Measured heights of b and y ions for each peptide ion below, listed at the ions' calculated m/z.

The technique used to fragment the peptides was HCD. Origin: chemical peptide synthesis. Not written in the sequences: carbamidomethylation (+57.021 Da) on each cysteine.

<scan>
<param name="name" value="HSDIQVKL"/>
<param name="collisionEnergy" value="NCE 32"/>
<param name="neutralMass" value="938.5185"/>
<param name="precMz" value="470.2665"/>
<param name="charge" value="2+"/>
<mz>132.102 225.098 260.197 291.138 340.125 359.265 404.719 453.209 487.324 581.268 600.408 680.336 715.435 802.467 808.431</mz>
<height>5 28 53 7 29 8 9 50 2 100 4 47 4 11 1</height>
<ion>"y1" "b2" "y2" "b5++" "b3" "y3" "b7++" "b4" "y4" "b5" "y5" "b6" "y6" "y7" "b7"</ion>
</scan>

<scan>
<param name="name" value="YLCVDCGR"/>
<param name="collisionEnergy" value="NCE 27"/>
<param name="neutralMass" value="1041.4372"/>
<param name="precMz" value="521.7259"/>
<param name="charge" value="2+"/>
<mz>232.140 277.155 383.652 392.171 437.185 440.194 507.198 606.266 766.297 879.381</mz>
<height>1 19 22 11 11 7 25 29 100 8</height>
<ion>"y2" "b2" "y6++" "y3" "b3" "y7++" "y4" "y5" "y6" "y7"</ion>
</scan>

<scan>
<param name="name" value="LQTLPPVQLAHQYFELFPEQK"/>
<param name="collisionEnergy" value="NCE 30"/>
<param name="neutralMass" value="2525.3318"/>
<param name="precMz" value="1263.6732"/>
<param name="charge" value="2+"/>
<mz>242.150 275.171 343.198 456.282 501.267 648.335 749.456 761.419 890.462 1036.036 1092.578 1200.594 1328.652 1465.711 1536.748</mz>
<height>28 17 44 6 93 17 3 7 7 100 4 3 3 3 6</height>
<ion>"b2" "y2" "b3" "b4" "y4" "y5" "b7" "y6" "y7" "y17++" "y18++" "y9" "y10" "y11" "y12"</ion>
</scan>

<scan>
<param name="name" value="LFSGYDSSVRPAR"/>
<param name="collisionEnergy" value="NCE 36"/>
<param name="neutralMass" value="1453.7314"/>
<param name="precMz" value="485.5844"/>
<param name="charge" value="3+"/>
<mz>175.119 261.160 299.693 343.209 386.725 444.238 499.310 525.770 554.281 597.797 671.331 772.442 887.469</mz>
<height>17 6 2 21 56 7 2 7 19 100 24 2 2</height>
<ion>"y1" "b2" "y5++" "y3" "y7++" "y8++" "y4" "y9++" "y10++" "y11++" "y12++" "y7" "y8"</ion>
</scan>

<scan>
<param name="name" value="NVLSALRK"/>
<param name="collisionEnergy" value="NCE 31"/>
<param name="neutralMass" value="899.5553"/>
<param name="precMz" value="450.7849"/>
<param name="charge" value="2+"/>
<mz>147.113 214.119 287.687 303.214 327.203 344.229 393.763 416.298 487.335 574.367 687.451 786.520</mz>
<height>1 38 1 2 7 9 4 3 9 57 100 2</height>
<ion>"y1" "b2" "y5++" "y2" "b3" "y6++" "y7++" "y3" "y4" "y5" "y6" "y7"</ion>
</scan>

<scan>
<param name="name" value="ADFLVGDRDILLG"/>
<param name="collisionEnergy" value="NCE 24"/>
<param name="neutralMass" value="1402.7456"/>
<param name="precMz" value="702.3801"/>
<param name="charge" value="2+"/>
<mz>187.071 189.123 302.207 334.140 401.227 447.224 495.238 546.292 551.780 608.322 609.348 664.864 686.420 801.446 858.468 874.442 957.536 989.469 1070.620 1102.553 1215.637</mz>
<height>2 76 15 42 3 30 7 31 28 51 3 23 3 5 53 3 32 10 6 49 100</height>
<ion>"b2" "y2" "y3" "b3" "y7++" "b4" "b9++" "b5" "b10++" "b11++" "y11++" "b12++" "y6" "y7" "y8" "b8" "y9" "b9" "y10" "b10" "b11"</ion>
</scan>

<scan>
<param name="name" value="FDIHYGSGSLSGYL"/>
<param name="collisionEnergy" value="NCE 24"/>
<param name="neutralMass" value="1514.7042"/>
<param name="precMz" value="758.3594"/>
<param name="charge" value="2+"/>
<mz>132.102 263.103 295.165 352.187 376.187 439.219 482.712 513.246 539.254 552.303 582.770 611.280 639.335 676.309 692.812 696.356 733.330 783.388 820.362 840.410 877.384 964.416 1003.473 1077.500 1140.532 1164.532 1221.553 1384.617</mz>
<height>14 8 67 19 2 24 2 9 5 7 13 33 2 14 57 1 6 1 8 4 5 17 5 35 4 41 100 18</height>
<ion>"y1" "b2" "y2" "y3" "b3" "y4" "b9++" "b4" "b10++" "y5" "b11++" "b12++" "y6" "b5" "b13++" "y7" "b6" "y8" "b7" "y9" "b8" "b9" "y10" "b10" "y11" "b11" "b12" "b13"</ion>
</scan>

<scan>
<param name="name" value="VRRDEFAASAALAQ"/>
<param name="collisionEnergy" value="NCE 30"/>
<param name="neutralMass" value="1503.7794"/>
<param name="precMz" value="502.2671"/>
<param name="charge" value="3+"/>
<mz>147.076 218.114 437.730 516.765 527.305 552.283 587.802 631.341 644.344 679.862 1174.596</mz>
<height>48 21 1 5 2 24 100 3 76 37 2</height>
<ion>"y1" "y2" "b7++" "b9++" "b4" "b10++" "b11++" "y7" "b12++" "b13++" "b11"</ion>
</scan>

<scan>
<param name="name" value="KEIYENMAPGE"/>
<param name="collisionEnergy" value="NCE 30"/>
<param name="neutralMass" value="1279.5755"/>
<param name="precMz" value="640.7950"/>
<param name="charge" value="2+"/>
<mz>148.060 205.082 258.145 302.135 371.229 373.172 534.292 663.335 777.378 908.418 979.455</mz>
<height>3 6 1 100 3 6 2 2 5 6 24</height>
<ion>"y1" "y2" "b2" "y3" "b3" "y4" "b4" "b5" "b6" "b7" "b8"</ion>
</scan>

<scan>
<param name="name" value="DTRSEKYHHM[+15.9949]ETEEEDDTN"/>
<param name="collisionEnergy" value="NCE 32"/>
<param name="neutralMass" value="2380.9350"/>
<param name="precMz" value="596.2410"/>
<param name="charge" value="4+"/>
<mz>133.061 217.082 234.108 434.528 477.542 509.241 511.225 554.239 577.771 589.258 597.253 640.267 651.288 678.610 715.810 716.952 750.634 766.333 830.855 895.376 959.897 1017.411 1074.924</mz>
<height>100 17 13 3 6 6 8 21 11 5 34 23 6 32 10 28 8 9 29 36 14 14 15</height>
<ion>"y1" "b2" "y2" "b10+++" "b11+++" "b8++" "b12+++" "b13+++" "b9++" "b5" "b14+++" "b15+++" "b10++" "b16+++" "b11++" "b17+++" "b18+++" "b12++" "b13++" "b14++" "b15++" "b16++" "b17++"</ion>
</scan>

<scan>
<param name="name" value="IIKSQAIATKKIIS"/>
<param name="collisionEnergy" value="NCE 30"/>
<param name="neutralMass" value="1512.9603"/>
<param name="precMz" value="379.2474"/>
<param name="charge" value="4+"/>
<mz>106.050 219.134 227.175 321.203 345.231 380.750 429.938 437.292 460.313 467.633 472.811 527.835 536.840 570.361 580.356 588.408 591.882 641.398 644.403 689.456 760.493 873.577 944.614 1054.662 1159.704</mz>
<height>55 28 22 7 18 23 43 10 26 54 17 20 12 8 100 18 62 21 76 26 49 15 20 10 6</height>
<ion>"y1" "y2" "b2" "b6++" "y6++" "y7++" "y12+++" "y8++" "y4" "y13+++" "y9++" "b10++" "y10++" "b5" "y11++" "y5" "b11++" "b6" "y12++" "y6" "y7" "y8" "y9" "b10" "y11"</ion>
</scan>